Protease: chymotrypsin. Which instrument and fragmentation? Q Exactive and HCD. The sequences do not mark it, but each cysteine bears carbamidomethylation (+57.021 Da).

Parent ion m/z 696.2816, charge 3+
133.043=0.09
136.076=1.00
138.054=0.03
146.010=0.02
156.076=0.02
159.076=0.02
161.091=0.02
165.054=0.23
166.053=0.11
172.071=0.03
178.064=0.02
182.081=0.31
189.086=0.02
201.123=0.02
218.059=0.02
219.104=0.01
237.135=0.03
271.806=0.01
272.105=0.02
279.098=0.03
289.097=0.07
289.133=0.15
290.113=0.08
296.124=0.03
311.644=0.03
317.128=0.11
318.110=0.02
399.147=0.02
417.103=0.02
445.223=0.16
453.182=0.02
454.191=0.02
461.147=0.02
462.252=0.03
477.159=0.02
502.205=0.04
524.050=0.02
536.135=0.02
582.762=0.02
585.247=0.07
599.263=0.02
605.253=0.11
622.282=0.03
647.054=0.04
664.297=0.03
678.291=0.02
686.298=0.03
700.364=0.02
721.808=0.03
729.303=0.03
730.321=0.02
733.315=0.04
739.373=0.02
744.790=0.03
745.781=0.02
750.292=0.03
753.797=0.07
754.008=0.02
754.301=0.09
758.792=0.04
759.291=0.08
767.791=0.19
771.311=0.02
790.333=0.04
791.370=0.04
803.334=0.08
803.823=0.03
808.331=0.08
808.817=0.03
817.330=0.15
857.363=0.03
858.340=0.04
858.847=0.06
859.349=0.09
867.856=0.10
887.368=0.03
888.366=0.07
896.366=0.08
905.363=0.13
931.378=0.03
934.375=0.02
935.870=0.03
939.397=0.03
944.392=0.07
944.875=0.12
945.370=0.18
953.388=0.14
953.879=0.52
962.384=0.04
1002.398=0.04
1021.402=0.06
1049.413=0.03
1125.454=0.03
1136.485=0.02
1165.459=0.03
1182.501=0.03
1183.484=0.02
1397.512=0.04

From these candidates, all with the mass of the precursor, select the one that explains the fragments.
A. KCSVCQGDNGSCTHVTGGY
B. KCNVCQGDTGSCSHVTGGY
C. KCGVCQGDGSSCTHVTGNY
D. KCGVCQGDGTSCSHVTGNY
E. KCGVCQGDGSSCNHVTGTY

Answer: C

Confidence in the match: 99%
Annotated peaks: 136.08 [immonium Y]; 182.08 [y1]; 767.79 [b14(2+)]; 945.37 [b18-NH3(2+) iso1]; 445.22 [b4]; 817.33 [b15(2+)]; 289.13 [b2]; 953.39 [b18(2+)]; 905.36 [b8]; 944.88 [b18-NH3(2+)]; 317.13 [internal CGV]; 605.25 [b5]; 867.86 [b16(2+)]; 133.04 [immonium C(cam)]; 859.35 [b16-NH3(2+)]; 808.33 [b15-H2O(2+)]; 759.29 [b14-NH3(2+)]; 896.37 [b17(2+)]; 944.39 [b18-H2O(2+)]; 289.10 [internal CQ]; 858.85 [b16-H2O(2+)]; 1021.40 [y9-NH3]; 733.32 [b6]; 790.33 [b7]; 758.79 [b14-H2O(2+)]; 791.37 [y7]; 1397.51 [b13]; 962.38 [b9]; 808.82 [b15-NH3(2+)]; 887.37 [b17-H2O(2+)]; 1125.45 [y10]; 279.10 [y2-NH3]; 1049.41 [b10]; 296.12 [y2]; 172.07 [internal GN]; 237.14 [internal HV]; 1182.50 [y11]; 1165.46 [y11-NH3]; 477.16 [internal CGVC]; 453.18 [b8(2+)]; 934.38 [y8-NH3]; 201.12 [internal VT]; 454.19 [y4]; 399.15 [internal CTH]; 461.15 [internal CQGD]; 159.08 [internal TG]; 272.11 [b2-NH3]; 218.06 [internal CG]